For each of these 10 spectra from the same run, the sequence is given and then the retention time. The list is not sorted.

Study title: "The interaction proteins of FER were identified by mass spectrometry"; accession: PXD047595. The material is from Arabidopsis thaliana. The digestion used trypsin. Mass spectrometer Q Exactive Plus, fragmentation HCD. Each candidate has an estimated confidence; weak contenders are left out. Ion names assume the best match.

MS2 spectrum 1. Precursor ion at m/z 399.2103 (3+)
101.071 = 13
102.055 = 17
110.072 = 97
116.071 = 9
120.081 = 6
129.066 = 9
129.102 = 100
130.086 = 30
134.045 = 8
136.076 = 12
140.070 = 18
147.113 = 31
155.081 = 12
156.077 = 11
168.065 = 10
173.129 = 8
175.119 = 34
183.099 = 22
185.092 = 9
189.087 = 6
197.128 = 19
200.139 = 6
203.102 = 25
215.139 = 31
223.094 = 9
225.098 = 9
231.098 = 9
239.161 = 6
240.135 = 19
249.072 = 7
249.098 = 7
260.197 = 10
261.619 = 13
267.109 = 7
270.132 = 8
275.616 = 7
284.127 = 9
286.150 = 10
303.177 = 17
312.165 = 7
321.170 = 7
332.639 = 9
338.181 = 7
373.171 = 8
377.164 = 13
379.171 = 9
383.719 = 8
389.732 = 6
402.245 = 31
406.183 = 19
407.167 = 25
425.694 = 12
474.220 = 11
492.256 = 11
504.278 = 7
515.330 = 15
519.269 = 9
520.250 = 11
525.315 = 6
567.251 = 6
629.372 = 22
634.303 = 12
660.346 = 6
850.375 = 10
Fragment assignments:
mz,ion
175.119,y1 +R
303.177,y2 +Q
402.245,y3 +V
515.330,y4 +I
629.372,y5 +N
383.719,y6^2 +H
567.251,b5
284.127,b5^2
286.150,y2-17
275.616,b5-17^2
332.639,b6-17^2
101.071,imm. Q
102.055,imm. E
110.072,imm. H
Sequence: KGDEHNIVQR - 0.99
Elution time: 23.0 minutes

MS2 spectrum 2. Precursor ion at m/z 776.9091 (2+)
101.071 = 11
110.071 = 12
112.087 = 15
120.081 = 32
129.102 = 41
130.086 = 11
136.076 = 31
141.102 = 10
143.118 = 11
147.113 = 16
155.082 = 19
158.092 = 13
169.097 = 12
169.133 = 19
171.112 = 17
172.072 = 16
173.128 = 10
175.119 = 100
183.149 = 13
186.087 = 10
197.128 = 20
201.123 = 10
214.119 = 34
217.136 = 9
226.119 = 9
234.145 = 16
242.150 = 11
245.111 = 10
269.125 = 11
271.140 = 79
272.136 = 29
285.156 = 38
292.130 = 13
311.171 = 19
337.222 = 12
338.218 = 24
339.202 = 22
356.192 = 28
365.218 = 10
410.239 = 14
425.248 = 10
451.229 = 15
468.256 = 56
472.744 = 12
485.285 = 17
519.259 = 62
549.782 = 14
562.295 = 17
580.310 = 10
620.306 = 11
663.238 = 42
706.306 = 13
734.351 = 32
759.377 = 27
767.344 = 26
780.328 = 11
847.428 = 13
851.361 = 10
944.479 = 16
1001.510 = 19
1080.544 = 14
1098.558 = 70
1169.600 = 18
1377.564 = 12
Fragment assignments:
mz,ion
147.113,y1 +K
234.145,y2 +S
519.259,y5 +PGM
620.306,y6 +T
734.351,y8 +GG
847.428,y9 +I
944.479,y10 +P
472.744,y10^2
1001.510,y11 +G
1098.558,y12 +P
549.782,y12^2
1169.600,y13 +A
214.119,b2 +VN
271.140,b3 +G
129.102,y1-18
130.086,y1-17
1080.544,y12-18
226.119,APG internal
242.150,GIA internal
285.156,NGI internal
339.202,GIAP internal
356.192,NGIA internal
365.218,PGPI internal
Sequence: VNGIAPGPIGGTPGMSK - 0.99
Elution time: 65.6 minutes

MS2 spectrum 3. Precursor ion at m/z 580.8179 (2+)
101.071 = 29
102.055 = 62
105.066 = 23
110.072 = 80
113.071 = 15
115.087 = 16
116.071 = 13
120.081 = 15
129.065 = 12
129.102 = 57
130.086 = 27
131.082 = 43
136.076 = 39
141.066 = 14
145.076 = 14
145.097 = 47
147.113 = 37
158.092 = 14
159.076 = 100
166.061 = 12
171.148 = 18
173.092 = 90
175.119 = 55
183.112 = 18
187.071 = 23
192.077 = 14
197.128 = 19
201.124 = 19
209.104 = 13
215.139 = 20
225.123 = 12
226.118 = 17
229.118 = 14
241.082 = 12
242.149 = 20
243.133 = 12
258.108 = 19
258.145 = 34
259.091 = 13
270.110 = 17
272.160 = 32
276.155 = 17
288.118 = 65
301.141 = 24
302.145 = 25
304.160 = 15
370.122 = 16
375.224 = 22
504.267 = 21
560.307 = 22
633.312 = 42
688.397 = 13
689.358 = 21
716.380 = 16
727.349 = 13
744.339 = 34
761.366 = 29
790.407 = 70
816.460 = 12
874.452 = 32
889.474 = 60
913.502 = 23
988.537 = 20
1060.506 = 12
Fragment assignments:
mz,ion
175.119,y1 +R
560.307,y5
689.358,y6 +E
790.407,y7 +T
889.474,y8 +V
988.537,y9 +V
173.092,b2 +TA
272.160,b3 +V
158.092,y1-17
145.097,a2
258.145,VTG internal
101.071,imm. Q
102.055,imm. E
Sequence: TAVVTEQVTGR - 0.99
Probably mixed in: TGELQEEVEK (2+), giving y1 147.113, b2 159.076, y2 276.155, b3 288.118, y3 375.224, y4 504.267, y5 633.312, y6 761.366, y7 874.452
Elution time: 45.6 minutes

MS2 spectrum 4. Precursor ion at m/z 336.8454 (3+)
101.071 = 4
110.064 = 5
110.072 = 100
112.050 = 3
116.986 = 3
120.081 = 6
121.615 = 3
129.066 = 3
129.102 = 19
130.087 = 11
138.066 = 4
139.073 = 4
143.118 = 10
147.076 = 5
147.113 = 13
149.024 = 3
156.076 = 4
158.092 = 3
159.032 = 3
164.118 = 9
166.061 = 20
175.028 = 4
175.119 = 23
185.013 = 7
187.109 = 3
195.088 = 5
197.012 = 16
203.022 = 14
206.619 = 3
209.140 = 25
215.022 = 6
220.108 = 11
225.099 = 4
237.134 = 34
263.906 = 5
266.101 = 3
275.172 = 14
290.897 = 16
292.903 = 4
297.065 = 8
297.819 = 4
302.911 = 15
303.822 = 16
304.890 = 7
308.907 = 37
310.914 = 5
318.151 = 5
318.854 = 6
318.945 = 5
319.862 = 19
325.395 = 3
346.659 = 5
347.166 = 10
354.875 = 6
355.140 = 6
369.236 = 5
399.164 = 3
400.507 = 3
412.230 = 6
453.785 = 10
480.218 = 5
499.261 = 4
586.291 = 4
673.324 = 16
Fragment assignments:
mz,ion
147.113,y1 +K
275.172,y3 +GA
412.230,y4 +H
206.619,y4^2
499.261,y5 +S
586.291,y6 +S
673.324,y7 +S
303.822,y9^3 +HV
237.134,b2 +VH
129.102,y1-18
130.087,y1-17
110.064,b2-18^2
209.140,a2
399.164,SSSH internal
110.072,imm. H
Sequence: VHVSSSHGAK - 0.99
Elution time: 15.8 minutes

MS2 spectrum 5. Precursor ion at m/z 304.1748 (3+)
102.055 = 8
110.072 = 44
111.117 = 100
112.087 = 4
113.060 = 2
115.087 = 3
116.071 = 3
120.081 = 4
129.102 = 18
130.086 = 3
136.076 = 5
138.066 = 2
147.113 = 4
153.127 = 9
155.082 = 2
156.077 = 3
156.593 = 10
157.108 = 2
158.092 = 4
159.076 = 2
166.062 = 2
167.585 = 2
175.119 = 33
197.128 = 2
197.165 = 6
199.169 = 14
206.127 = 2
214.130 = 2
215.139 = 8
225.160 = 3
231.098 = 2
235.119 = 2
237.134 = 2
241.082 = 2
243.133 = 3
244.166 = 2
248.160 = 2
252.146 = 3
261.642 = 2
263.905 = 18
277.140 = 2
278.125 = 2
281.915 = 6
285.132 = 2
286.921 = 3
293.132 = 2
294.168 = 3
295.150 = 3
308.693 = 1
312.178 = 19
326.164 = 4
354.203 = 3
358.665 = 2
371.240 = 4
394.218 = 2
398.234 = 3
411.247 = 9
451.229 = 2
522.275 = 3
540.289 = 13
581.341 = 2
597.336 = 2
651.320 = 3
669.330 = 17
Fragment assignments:
mz,ion
175.119,y1 +R
312.178,y2 +H
156.593,y2^2
411.247,y3 +V
206.127,y3^2
540.289,y4 +E
669.330,y5 +E
157.108,y1-18
158.092,y1-17
294.168,y2-18
295.150,y2-17
394.218,y3-17
522.275,y4-18
261.642,y4-18^2
651.320,y5-18
326.164,y5-18^2
225.160,b2-17
354.203,b3-17
102.055,imm. E
110.072,imm. H
112.087,imm. R-17
Sequence: KIEEVHR - 0.98
Elution time: 20.3 minutes

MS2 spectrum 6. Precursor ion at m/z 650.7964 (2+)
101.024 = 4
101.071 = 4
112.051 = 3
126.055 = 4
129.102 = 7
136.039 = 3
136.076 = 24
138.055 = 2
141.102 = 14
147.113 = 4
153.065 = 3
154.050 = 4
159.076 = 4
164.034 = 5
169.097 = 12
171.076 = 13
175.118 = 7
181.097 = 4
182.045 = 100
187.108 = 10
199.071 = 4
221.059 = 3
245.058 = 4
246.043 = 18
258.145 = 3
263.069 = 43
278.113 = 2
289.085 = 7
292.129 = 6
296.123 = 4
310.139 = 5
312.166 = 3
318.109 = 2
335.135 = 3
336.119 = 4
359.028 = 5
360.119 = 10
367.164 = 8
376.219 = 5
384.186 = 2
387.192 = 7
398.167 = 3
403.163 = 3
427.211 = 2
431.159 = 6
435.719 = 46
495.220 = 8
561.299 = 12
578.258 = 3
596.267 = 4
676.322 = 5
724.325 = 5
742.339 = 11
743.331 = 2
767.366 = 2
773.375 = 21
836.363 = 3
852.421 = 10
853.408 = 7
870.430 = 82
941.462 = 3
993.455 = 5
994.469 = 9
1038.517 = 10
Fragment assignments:
mz,ion
147.113,y1 +K
376.219,y3 +TQ
561.299,y5 +GQ
676.322,y6 +D
773.375,y7 +P
387.192,y7^2
870.430,y8 +P
435.719,y8^2
941.462,y9 +A
1038.517,y10 +P
263.069,b2 +DM(ox)
360.119,b3 +P
431.159,b4 +A
129.102,y1-18
258.145,y2-17
852.421,y8-18
853.408,y8-17
199.071,b2-64
245.058,b2-18
296.123,b3-64
367.164,b4-64
403.163,a4
141.102,PA-28 internal
169.097,PA internal
310.139,PPD internal
398.167,PDGQ internal
495.220,PPDGQ internal
596.267,PPDGQT internal
101.071,imm. Q
Sequence: DM(ox)PAPPDGQTQK - 0.99
Elution time: 30.2 minutes

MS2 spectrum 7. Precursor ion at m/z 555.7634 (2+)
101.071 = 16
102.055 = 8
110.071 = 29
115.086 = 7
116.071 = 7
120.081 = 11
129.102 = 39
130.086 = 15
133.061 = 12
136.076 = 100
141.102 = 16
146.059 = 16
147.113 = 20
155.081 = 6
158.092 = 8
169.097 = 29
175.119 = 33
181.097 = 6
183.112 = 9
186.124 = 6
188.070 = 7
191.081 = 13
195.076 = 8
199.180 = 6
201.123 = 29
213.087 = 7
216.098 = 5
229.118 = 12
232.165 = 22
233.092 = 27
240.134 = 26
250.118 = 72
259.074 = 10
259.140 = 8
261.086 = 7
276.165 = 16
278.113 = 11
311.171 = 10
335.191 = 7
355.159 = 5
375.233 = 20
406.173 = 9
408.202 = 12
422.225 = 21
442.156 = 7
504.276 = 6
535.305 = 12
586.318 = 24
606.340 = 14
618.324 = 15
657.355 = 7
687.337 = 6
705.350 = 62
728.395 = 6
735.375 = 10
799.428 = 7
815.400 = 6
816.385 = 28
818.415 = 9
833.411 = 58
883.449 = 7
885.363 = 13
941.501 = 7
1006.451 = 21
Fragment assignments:
mz,ion
175.119,y1 +R
276.165,y2 +T
375.233,y3 +V
504.276,y4 +E
618.324,y5 +N
705.350,y6 +S
833.411,y7 +Q
278.113,b2 +NY
406.173,b3 +Q
158.092,y1-17
259.140,y2-17
687.337,y6-18
815.400,y7-18
816.385,y7-17
408.202,y7-18^2
261.086,b2-17
250.118,a2
183.112,VT-18 internal
201.123,VT internal
216.098,QS internal
229.118,EV internal
101.071,imm. Q
102.055,imm. E
136.076,imm. Y
Sequence: NYQSNEVTR - 0.99
Elution time: 30.9 minutes

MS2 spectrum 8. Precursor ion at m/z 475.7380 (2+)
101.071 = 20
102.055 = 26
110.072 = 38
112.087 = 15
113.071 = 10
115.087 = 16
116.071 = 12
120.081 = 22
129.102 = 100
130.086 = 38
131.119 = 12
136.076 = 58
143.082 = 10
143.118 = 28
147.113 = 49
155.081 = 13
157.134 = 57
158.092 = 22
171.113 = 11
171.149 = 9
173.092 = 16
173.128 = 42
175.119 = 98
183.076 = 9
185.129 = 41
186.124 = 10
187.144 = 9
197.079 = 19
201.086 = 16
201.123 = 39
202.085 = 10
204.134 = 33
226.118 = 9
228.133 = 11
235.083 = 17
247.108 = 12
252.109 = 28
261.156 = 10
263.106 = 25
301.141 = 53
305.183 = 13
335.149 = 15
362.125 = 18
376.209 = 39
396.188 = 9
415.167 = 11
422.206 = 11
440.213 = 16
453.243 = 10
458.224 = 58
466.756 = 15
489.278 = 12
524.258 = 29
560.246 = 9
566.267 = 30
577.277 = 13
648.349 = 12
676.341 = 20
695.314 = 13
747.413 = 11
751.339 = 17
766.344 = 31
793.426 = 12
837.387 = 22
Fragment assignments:
mz,ion
175.119,y1 +R
566.267,y4 +YNN
695.314,y5 +E
766.344,y6 +A
837.387,y7 +A
185.129,b2 +LA
158.092,y1-17
157.134,a2
102.055,imm. E
112.087,imm. R-17
136.076,imm. Y
Sequence: LAAEYNNR - 0.98
Elution time: 32.4 minutes

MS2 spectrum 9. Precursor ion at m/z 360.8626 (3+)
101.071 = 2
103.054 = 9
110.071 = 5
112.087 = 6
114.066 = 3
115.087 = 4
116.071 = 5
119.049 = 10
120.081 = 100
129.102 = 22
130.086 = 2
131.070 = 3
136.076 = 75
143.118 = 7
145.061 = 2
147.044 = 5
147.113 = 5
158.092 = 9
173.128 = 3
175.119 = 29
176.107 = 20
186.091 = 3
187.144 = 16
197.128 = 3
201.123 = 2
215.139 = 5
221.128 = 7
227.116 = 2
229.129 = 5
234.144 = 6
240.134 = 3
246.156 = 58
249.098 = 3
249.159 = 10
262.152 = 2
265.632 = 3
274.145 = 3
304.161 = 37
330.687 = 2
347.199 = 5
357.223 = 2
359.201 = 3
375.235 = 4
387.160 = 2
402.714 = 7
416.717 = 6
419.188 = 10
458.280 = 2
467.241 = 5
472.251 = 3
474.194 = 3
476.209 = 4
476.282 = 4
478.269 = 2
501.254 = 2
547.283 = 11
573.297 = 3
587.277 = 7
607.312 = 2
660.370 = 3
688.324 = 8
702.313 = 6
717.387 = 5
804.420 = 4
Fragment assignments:
mz,ion
175.119,y1 +R
304.161,y2 +E
419.188,y3 +D
547.283,y4 +K
274.145,y4^2
660.370,y5 +L
330.687,y5^2
717.387,y6 +G
359.201,y6^2
804.420,y7 +S
402.714,y7^2
158.092,y1-17
265.632,y4-17^2
249.159,a2
112.087,imm. R-17
136.076,imm. Y
Sequence: YLSGLKDER - 0.99
Elution time: 42.3 minutes

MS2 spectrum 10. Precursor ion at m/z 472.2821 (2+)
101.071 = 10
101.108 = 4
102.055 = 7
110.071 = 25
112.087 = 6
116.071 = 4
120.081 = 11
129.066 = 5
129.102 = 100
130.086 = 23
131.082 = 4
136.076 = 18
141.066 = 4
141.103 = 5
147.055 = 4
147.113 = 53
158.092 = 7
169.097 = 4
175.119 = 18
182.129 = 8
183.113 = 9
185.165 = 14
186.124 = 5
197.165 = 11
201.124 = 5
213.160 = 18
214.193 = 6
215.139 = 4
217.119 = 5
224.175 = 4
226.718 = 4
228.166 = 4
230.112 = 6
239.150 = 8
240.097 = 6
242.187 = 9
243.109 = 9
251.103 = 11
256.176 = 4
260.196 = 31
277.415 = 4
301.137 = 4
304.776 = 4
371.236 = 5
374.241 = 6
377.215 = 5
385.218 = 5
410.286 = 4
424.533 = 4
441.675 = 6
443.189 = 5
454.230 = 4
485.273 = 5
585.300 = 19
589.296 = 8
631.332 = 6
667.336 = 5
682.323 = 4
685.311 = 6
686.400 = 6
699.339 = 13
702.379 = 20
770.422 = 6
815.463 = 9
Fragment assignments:
mz,ion
147.113,y1 +K
260.196,y2 +L
374.241,y3 +N
702.379,y6 +AEQ
815.463,y7 +I
242.187,b2 +KI
129.102,y1-18
130.086,y1-17
485.273,y4-17
224.175,b2-18
667.336,b6-17
101.108,a1
214.193,a2
443.189,AEQN internal
101.071,imm. Q
102.055,imm. E
Sequence: KIAEQNLK - 0.99
Elution time: 25.1 minutes